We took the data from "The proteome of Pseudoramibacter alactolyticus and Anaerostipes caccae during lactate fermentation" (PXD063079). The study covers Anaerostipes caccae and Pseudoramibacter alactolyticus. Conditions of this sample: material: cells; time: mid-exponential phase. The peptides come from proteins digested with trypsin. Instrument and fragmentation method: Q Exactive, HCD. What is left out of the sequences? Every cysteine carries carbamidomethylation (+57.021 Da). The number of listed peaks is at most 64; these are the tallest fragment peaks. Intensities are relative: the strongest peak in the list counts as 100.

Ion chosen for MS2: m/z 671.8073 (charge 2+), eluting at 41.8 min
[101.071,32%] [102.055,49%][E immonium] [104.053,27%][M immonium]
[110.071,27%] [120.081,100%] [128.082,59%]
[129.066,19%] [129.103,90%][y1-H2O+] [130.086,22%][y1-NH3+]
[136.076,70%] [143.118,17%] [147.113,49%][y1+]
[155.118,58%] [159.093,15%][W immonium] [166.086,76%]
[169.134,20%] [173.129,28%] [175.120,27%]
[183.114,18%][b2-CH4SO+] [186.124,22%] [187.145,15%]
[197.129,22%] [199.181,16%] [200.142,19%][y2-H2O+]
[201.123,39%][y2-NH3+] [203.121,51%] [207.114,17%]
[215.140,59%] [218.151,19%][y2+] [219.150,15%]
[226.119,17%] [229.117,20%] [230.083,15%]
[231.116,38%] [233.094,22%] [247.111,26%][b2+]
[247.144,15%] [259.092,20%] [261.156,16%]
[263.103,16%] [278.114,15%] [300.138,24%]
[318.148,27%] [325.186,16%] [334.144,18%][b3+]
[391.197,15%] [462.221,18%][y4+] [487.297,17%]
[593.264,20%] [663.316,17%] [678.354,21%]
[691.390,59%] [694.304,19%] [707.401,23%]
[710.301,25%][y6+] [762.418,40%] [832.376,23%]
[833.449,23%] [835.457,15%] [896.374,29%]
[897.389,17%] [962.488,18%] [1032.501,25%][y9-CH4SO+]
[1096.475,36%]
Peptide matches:
1. VM[+15.9949]SLWTM[+15.9949]DEAK: 95%
Calculated monoisotopic mass: 1341.5945 Da; Error: +4.1 ppm; Matched intensity: 25%; Bonds covered: 6 of 10; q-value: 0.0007; From protein: Phosphoenolpyruvate-protein phosphotransferase (ptsP, B0MJA7); Residues: 534-544; Precursor neutral mass: 1341.600 Da; Order not shown by the fragments: V1-M2, L4-W5, T6-M7, D8-E9